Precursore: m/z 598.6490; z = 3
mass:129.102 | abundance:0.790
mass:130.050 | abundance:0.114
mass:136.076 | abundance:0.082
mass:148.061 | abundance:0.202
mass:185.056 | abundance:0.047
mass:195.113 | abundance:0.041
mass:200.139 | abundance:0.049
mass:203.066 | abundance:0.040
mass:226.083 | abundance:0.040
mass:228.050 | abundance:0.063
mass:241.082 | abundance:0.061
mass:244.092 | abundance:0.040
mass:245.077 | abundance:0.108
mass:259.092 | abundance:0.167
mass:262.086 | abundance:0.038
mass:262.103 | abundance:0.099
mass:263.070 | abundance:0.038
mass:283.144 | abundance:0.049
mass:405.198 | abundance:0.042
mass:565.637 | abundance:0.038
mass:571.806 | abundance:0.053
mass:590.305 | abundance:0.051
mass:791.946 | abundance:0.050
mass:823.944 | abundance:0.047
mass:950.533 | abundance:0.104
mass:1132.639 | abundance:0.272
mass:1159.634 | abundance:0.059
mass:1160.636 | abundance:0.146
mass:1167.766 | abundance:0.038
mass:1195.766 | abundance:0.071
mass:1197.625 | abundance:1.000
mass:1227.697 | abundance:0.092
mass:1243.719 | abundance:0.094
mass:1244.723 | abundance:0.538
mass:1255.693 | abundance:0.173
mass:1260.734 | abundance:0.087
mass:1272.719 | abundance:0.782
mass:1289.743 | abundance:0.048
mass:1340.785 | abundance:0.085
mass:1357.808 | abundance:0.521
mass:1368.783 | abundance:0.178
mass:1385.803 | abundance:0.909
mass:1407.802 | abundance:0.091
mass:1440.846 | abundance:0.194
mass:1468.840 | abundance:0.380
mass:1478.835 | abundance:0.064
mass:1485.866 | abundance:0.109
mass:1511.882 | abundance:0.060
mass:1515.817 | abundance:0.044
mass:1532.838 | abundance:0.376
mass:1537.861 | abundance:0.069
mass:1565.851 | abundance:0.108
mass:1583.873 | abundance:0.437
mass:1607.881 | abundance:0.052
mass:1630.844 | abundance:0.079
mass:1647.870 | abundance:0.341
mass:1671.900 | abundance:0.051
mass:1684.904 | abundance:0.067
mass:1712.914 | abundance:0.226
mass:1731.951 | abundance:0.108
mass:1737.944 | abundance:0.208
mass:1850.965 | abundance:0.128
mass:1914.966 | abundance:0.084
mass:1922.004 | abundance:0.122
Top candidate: KGLYRRGEAQLLM[Oxidation]NE (confidence 90%)
Modified residues: oxidation on M13 | Elemental formula: C76H128N24O24S | Calculated monoisotopic mass: 1792.9254 Da | Explained intensity: 43% | Cleavages seen: 5 of 14 | Protein: Peptidyl-prolyl cis-trans isomerase FKBP5 (FKBP5, Q13451) | Species: Homo sapiens | Neutral mass: 1792.925 Da
Ion assignments: 148.06 y1, 262.10 y2, 1159.63 b10, 1272.72 b11, 1385.80 b12, 1532.84 b13, 823.94 b14²⁺, 130.05 y1-H2O, 244.09 y2-H2O, 245.08 y2-NH3, 571.81 b10-NH3²⁺, 1255.69 b11-NH3, 1368.78 b12-NH3, 1468.84 b13-CH4SO, 1515.82 b13-NH3, 1244.72 a11, 1357.81 a12, 136.08 imm. Y

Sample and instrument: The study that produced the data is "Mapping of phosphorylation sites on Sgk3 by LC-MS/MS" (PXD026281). In terms of species, the sample is from Homo sapiens. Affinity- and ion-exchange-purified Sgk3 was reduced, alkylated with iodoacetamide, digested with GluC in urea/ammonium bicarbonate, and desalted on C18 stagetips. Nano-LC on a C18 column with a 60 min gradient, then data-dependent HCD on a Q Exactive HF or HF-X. Conditions of this sample: strain: HEK 293T cells (expression host); material: purified recombinant Sgk3 protein; extract: GluC digest. The digesting enzyme was Glu-C. These are deconvoluted peaks, so an ion of higher charge, the precursor included, can appear at its 1+ m/z.